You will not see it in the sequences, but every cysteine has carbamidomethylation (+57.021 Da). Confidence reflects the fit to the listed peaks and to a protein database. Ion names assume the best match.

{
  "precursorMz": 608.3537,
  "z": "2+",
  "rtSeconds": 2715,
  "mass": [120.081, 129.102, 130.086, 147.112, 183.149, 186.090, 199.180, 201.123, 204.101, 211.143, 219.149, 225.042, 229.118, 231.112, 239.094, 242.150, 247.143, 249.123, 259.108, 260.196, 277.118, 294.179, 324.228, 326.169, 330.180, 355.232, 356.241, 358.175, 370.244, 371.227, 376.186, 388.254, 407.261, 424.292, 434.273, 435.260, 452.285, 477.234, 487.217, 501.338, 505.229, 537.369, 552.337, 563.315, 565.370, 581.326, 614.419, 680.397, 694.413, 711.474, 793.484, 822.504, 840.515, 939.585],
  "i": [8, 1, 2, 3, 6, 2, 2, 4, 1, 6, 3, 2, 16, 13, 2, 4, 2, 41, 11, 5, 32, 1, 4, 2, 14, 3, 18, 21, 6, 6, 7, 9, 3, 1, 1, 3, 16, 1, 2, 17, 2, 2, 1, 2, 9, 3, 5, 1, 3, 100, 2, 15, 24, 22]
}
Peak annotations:
m/z 147.11: y1
m/z 260.20: y2
m/z 388.25: y3
m/z 501.34: y4
m/z 614.42: y5
m/z 711.47: y6
m/z 356.24: y6²⁺
m/z 840.52: y7
m/z 939.59: y8
m/z 277.12: b2
m/z 376.19: b3
m/z 505.23: b4
m/z 129.10: y1-H2O
m/z 130.09: y1-NH3
m/z 370.24: y3-H2O
m/z 371.23: y3-NH3
m/z 822.50: y7-H2O
m/z 259.11: b2-H2O
m/z 358.18: b3-H2O
m/z 487.22: b4-H2O
m/z 249.12: a2
m/z 477.23: a4
m/z 183.15: int PI-CO
m/z 201.12: int VE-CO
m/z 211.14: int PI
m/z 219.15: int FV-CO
m/z 229.12: int VE
m/z 242.15: int IQ
m/z 247.14: int FV
m/z 324.23: int PII
m/z 326.17: int VEP
m/z 355.23: int IIQ
m/z 452.29: int PIIQ
m/z 565.37: int PIIQI
m/z 120.08: immonium F
Plausible peptides:
1. EFVEPIIQIK | 99%
Formula: C58H94N12O16 | Precursor mass error: +1.5 ppm | Cleavages seen: 8 of 9

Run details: The biological source of the sample is Homo sapiens. The spectra were recorded with HCD fragmentation.